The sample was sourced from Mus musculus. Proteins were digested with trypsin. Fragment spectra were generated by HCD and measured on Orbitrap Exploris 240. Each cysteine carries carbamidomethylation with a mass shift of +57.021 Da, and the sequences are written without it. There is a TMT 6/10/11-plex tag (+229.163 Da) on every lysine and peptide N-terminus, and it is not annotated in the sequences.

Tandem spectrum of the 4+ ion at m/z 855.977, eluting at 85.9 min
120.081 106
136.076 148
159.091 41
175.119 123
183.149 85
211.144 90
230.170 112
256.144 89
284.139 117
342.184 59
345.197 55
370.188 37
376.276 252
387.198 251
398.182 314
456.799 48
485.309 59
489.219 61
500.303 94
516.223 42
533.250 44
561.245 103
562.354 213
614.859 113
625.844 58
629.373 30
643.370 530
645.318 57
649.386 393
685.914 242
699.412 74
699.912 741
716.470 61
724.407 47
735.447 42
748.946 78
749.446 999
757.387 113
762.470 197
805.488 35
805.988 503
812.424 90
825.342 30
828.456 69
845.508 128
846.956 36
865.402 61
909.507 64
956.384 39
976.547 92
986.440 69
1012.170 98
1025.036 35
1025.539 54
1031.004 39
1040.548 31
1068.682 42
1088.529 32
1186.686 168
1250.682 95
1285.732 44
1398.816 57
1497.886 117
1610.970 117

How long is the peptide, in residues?
A total of 23 residues.

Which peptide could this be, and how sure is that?
KEPVGVCGIVIPWNYPLMM(+15.99)LSWK, 90%; alternatively KEPVGVCGIVIPWNYPLM(+15.99)MLSWK, 5%

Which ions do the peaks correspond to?
376.276: y1 +K | 562.354: y2 +W | 649.386: y3 +S | 762.470: y4 +L | 909.507: y5 +M(+15.99) | 1040.548: y6 +M | 1250.682: y8 +PL | 625.844: y8 2+ | 716.470: b2 +KE | 456.799: b4 2+ +PV | 485.309: b5 2+ +G | 1068.682: b6 +V | 614.859: b7 2+ +C | 1285.732: b8 +G | 643.370: b8 2+ | 1398.816: b9 +I | 699.912: b9 2+ | 1497.886: b10 +V | 749.446: b10 2+ | 1610.970: b11 +I | 805.988: b11 2+ | 976.547: y6-CH4SO | 1186.686: y8-CH4SO | 845.508: b12-H2O 2+ | 183.149: internal IP-CO | 211.144: internal IP | 256.144: internal PW-CO | 284.139: internal PW | 342.184: internal PLM | 398.182: internal PWN | 489.219: internal PLMM(+15.99) | 561.245: internal PWNY | 136.076: immonium Y | 159.091: immonium W | 230.170: intact tag

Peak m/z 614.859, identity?
Peak at m/z 614.859, assigned b7 2+: the first 7 residues (KEPVGVC), charge 2+.

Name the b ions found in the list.
b2, b4, b5, b6, b7, b8, b9, b10 and b11.